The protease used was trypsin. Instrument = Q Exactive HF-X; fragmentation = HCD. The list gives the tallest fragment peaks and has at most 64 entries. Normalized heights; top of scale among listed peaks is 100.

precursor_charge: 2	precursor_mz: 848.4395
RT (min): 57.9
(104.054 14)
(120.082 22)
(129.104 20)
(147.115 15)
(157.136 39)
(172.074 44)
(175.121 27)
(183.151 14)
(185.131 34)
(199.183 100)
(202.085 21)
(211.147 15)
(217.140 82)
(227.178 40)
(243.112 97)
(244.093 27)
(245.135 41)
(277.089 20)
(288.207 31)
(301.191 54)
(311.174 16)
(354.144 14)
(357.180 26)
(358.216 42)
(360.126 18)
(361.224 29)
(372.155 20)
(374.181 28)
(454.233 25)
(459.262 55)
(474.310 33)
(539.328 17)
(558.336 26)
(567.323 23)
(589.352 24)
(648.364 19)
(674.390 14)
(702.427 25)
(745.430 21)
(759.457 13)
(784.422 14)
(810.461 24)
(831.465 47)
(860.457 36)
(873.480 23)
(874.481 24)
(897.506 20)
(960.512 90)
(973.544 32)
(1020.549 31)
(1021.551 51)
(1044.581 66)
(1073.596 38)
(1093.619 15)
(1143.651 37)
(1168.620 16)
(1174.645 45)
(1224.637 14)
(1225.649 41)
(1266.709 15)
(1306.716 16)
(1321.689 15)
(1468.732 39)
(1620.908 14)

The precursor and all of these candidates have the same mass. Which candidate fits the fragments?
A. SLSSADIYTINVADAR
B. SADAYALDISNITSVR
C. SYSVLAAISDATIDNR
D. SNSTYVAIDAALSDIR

Candidate D: SNSTYVAIDAALSDIR.

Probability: 99%
Assigned peaks:
  1044.581 y10
  1143.651 y11
  860.457 y8
  973.544 y9
  288.207 y2
  175.121 y1
  745.430 y7
  202.085 b2
  372.155 b4-18
  1306.716 y12
  674.390 y6